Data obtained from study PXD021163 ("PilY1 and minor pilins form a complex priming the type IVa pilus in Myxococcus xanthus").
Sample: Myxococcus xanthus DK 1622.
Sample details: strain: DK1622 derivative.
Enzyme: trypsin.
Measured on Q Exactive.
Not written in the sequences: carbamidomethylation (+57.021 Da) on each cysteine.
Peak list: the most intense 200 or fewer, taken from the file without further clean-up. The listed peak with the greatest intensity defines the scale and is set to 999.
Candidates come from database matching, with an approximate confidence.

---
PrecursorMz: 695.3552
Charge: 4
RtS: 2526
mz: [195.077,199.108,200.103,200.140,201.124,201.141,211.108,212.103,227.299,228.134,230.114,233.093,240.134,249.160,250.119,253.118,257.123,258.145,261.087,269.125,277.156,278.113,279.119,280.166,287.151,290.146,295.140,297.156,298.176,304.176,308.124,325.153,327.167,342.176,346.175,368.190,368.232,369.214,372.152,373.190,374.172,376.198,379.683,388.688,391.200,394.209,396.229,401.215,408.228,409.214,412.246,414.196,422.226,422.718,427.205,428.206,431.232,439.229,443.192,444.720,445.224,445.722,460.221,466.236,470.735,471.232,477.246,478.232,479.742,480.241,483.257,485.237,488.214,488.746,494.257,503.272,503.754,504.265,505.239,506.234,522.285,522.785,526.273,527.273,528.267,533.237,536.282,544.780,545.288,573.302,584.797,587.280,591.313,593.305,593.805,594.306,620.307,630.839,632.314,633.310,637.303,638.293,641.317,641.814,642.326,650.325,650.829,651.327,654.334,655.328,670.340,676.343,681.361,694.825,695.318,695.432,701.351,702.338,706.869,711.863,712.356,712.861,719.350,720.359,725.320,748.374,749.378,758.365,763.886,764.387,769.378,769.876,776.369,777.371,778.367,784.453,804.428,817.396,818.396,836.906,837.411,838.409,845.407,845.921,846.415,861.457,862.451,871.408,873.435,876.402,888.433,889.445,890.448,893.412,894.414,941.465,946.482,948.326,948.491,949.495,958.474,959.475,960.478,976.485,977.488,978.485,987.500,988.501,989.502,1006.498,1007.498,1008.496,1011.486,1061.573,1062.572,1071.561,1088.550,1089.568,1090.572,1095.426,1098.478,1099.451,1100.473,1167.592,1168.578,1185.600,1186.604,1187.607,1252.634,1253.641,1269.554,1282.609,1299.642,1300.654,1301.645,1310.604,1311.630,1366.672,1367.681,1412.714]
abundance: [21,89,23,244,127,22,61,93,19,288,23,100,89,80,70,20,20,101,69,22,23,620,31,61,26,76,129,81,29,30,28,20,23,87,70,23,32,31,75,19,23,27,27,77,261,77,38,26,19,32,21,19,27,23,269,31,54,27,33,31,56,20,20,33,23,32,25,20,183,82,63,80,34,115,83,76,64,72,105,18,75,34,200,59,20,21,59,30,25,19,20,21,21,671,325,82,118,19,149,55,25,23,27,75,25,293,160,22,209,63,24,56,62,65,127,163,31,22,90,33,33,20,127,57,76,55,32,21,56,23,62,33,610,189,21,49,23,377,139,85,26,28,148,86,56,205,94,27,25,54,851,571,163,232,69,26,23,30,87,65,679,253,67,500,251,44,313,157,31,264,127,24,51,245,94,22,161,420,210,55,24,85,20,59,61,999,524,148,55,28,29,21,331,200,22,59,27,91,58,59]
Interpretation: FRAQESGLSIYNINPTVAYQVHDR (0.99)
Modified residues: none | Molecular formula: C123H188N36O38 | Share of listed intensity explained: 72% | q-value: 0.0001 | Source protein: Outer membrane protein P1 (MXAN_7040, Q1CWS0) | Position in protein: 129-152 | Measured neutral mass: 2777.392 Da
Interpreted peaks: 290.15 y2+; 427.21 y3+; 526.27 y4+; 654.33 y5+; 817.40 y6+; 888.43 y7+; 444.72 y7++; 987.50 y8+; 494.26 y8++; 1088.55 y9+; 544.78 y9++; 1185.60 y10+; 593.31 y10++; 1299.64 y11+; 650.33 y11++; 706.87 y12++; 763.89 y13++; 304.18 b2+; 503.27 b4+; 632.31 b5+; 719.35 b6+; 776.37 b7+; 388.69 b7++; 976.49 b9+; 488.75 b9++; 1089.57 b10+; 545.29 b10++; 1252.63 b11+; 1366.67 b12+; 637.30 y5-NH3+; 871.41 y7-NH3+; 1167.59 y10-H2O+; 1168.58 y10-NH3+; 1282.61 y11-NH3+; 641.32 y11-H2O++; 641.81 y11-NH3++; 836.91 y14-NH3++; 287.15 b2-NH3+; 758.37 b7-H2O+; 379.68 b7-H2O++; 958.47 b9-H2O+; 479.74 b9-H2O++; 1071.56 b10-H2O+; 536.28 b10-H2O++; 748.37 a7+; 948.49 a9+; 1061.57 a10+; 199.11 internal PT; 200.10 internal AQ; 200.14 internal NI-CO; 201.12 internal LS; 212.10 internal NP; 228.13 internal NI; 240.13 internal SGL-H2O; 249.16 internal IY-CO; 250.12 internal YN-CO; 258.15 internal SGL; 277.16 internal IY; 278.11 internal YN; 280.17 internal PTV-H2O; 298.18 internal PTV; 342.18 internal NIN; 369.21 internal PTVA; 391.20 internal IYN; 439.23 internal NINP; 478.23 internal SIYN; 505.24 internal YNIN; 201.14 internal NI-CO isotope; 279.12 internal YN isotope; 428.21 y3+ isotope; 480.24 b9-H2O++ isotope; 527.27 y4+ isotope; 593.81 y10++ isotope; 594.31 y10++ 2nd isotope; 650.83 y11++ isotope; 651.33 y11++ 2nd isotope; 720.36 b6+ isotope; 749.38 a7+ isotope; 764.39 y13++ isotope; 777.37 b7+ isotope; 778.37 b7+ 2nd isotope; 818.40 y6+ isotope; 837.41 y14-NH3++ isotope; 949.50 a9+ isotope; 959.48 b9-H2O+ isotope; 960.48 b9-H2O+ 2nd isotope; 977.49 b9+ isotope; 978.49 b9+ 2nd isotope; 988.50 y8+ isotope; 989.50 y8+ 2nd isotope; 1062.57 a10+ isotope; 1090.57 b10+ isotope; 1186.60 y10+ isotope; 1187.61 y10+ 2nd isotope; 1253.64 b11+ isotope; 1300.65 y11+ isotope; 1367.68 b12+ isotope